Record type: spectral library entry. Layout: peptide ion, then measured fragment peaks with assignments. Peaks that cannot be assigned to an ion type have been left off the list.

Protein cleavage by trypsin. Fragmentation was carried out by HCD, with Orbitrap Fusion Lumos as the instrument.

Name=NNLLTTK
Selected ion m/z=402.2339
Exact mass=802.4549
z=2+
Peak m/z     Abund        Annotation
87.055       296          a1
129.102      614          y1-H2O
130.086      339          y1-NH3
147.112      699          y1
212.066      283          b2-NH3
229.093      427          b2
230.149      132          y2-H2O
248.160      631          y2
342.176      127          b3
349.208      999          y3
444.280      151          y4-H2O
462.292      792          y4
575.375      449          y5
672.394      109          y6-NH3
689.418      179          y6
P(correct): 0.99

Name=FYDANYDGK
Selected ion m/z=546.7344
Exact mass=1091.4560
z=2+
Peak m/z     Abund        Annotation
120.080      740          immonium F
129.102      81           y1-H2O
130.086      37           y1-NH3
136.075      423          immonium Y
147.112      51           y1
187.071      22           internal DA
204.134      139          y2
251.102      31           internal YD-CO
278.113      23           internal NY
279.096      24           internal YD
283.143      748          a2
301.113      43           internal DAN
311.138      75           b2
319.160      93           y3
426.165      85           b3
464.177      33           internal YDAN
482.223      96           y4
596.266      98           y5
667.303      235          y6
764.322      57           y7-H2O
782.329      999          y7
945.392      307          y8
P(correct): 0.99

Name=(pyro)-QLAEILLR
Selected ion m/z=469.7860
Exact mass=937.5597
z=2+
Peak m/z     Abund        Annotation
175.118      473          y1
288.202      376          y2
401.286      999          y3
514.371      657          y4
643.412      649          y5
P(correct): 0.99